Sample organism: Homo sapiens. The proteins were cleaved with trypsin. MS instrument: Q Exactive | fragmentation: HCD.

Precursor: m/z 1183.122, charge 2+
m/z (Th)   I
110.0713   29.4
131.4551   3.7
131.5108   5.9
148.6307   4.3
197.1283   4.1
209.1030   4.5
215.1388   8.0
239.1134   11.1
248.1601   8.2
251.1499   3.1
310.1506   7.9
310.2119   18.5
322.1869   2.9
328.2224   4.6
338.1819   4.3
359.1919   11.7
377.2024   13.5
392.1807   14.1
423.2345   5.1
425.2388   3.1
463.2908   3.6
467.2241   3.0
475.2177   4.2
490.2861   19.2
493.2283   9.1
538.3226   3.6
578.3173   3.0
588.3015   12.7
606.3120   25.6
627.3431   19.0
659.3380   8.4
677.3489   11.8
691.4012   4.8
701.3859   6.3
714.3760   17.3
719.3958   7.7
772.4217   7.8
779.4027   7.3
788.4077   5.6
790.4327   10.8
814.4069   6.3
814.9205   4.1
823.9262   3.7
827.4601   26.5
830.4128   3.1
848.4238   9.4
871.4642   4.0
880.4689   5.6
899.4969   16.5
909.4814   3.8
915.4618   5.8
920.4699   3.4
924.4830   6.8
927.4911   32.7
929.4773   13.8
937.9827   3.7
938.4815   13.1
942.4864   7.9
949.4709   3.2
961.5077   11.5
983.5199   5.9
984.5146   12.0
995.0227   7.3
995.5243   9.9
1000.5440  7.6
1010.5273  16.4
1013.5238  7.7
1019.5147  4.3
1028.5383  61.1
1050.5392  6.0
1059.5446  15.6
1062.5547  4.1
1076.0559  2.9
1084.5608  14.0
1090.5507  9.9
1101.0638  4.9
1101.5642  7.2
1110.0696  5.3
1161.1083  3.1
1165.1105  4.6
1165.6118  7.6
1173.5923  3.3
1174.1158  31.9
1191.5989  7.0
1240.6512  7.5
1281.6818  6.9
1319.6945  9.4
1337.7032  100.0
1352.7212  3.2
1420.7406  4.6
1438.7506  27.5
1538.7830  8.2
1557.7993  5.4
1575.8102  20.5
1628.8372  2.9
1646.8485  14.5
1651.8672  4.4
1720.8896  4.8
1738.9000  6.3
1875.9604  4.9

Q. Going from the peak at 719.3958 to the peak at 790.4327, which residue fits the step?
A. It works out to 71.0369, which fits alanine (A) (residue mass 71.0371).

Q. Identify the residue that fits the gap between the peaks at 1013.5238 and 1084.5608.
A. That is a gap of 71.0370, so it matches alanine (A) (residue mass 71.0371).

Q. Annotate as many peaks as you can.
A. 248.16 -> y2 +TK | 377.20 -> y3 +E | 490.29 -> y4 +I | 627.34 -> y5 +H | 714.38 -> y6 +S | 827.46 -> y7 +L | 942.49 -> y8 +D | 1013.52 -> y9 +A | 1084.56 -> y10 +A | 1240.65 -> y12 +GV | 1337.70 -> y13 +P | 1438.75 -> y14 +T | 1575.81 -> y15 +H | 788.41 -> y15^2+ | 1646.85 -> y16 +A | 823.93 -> y16^2+ | 880.47 -> y17^2+ +I | 937.98 -> y18^2+ +D | 1019.51 -> y19^2+ +Y | 1076.06 -> y20^2+ +L | 215.14 -> b2 +LT | 328.22 -> b3 +L | 606.31 -> b5 +YD | 719.40 -> b6 +I | 790.43 -> b7 +A | 927.49 -> b8 +H | 1028.54 -> b9 +T | 1281.68 -> b12 +PGV | 1352.72 -> b13 +A | 1538.78 -> b15 +AD | 1651.87 -> b16 +L | 1738.90 -> b17 +S | 1875.96 -> b18 +H | 938.48 -> b18^2+ | 995.02 -> b19^2+ +I | 1059.54 -> b20^2+ +E | 1110.07 -> b21^2+ +T | 359.19 -> y3-18 | 924.48 -> y8-18 | 1165.61 -> y11-18 | 1319.69 -> y13-18 | 1420.74 -> y14-18 | 1557.80 -> y15-18 | 779.40 -> y15-18^2+ | 1628.84 -> y16-18 | 814.92 -> y16-18^2+ | 871.46 -> y17-18^2+ | 197.13 -> b2-18 | 310.21 -> b3-18 | 588.30 -> b5-18 | 701.39 -> b6-18 | 772.42 -> b7-18 | 909.48 -> b8-18 | 1010.53 -> b9-18 | 1720.89 -> b17-18 | 929.48 -> b18-18^2+ | 1050.54 -> b20-18^2+ | 1101.06 -> b21-18^2+ | 578.32 -> a5 | 691.40 -> a6 | 899.50 -> a8 | 1000.54 -> a9 | 1174.12 -> precursor-18^2+ | 209.10 -> internal AH | 239.11 -> internal HT | 251.15 -> internal HI | 310.15 -> internal AHT | 322.19 -> internal IAH | 338.18 -> internal LSH | 392.18 -> internal LYD | 423.23 -> internal IAHT | 467.22 -> internal SHIE | 493.23 -> internal TLYD | 110.07 -> immonium H | 995.52 -> b19^2+ iso1 | 1101.56 -> b21-18^2+ iso1

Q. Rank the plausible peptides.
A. LTLYDIAHTPGVAADLSHIETK
Chance of being right: 99%

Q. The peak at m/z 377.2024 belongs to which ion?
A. For m/z 377.2024, the assignment is y3: the last 3 residues (ETK), charge 1+.

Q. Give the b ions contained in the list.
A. b2, b3, b5, b6, b7, b8, b9, b12, b13, b15, b16, b17, b18, b19, b20 and b21.